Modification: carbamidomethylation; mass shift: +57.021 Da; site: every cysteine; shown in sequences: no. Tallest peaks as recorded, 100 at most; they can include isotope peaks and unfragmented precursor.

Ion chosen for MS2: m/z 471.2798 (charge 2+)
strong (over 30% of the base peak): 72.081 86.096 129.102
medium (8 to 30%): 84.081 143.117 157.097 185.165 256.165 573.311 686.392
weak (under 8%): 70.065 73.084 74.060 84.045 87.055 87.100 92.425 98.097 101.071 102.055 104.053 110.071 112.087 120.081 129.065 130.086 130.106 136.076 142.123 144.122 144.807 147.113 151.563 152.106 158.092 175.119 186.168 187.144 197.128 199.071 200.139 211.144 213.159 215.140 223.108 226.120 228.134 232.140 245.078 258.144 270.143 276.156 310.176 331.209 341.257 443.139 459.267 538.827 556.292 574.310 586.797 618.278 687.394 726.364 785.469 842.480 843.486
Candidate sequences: {"VGVINQVGR": "very strong"}
Molecular formula: C40H72N14O12 | Precursor error: -0.4 ppm | Share of listed intensity explained: 77% | Bond coverage: 8 of 8 | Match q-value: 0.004 | Protein: DNA ligase (ligA, O25336) | Order taken from the database: none
Fragment matches: 175.119 = y1; 232.140 = y2; 331.209 = y3; 459.267 = y4; 573.311 = y5; 686.392 = y6; 785.469 = y7; 842.480 = y8; 157.097 = b2; 256.165 = b3; 158.092 = y1-17; 129.102 = a2; 185.165 = int. VI-28; 200.139 = int. IN-28; 213.159 = int. VI; 228.134 = int. IN; 72.081 = imm. V; 84.045 = imm. Q-17; 86.096 = imm. L/I; 87.055 = imm. N; 101.071 = imm. Q; 112.087 = imm. R-17; 73.084 = imm. V M+1; 87.100 = imm. L/I M+1; 130.106 = a2 M+1; 186.168 = int. VI-28 M+1; 574.310 = y5 M+1; 687.394 = y6 M+1; 843.486 = y8 M+1

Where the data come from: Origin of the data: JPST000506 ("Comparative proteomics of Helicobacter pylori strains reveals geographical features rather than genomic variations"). The sample: organism: Helicobacter pylori. Cleaved with trypsin.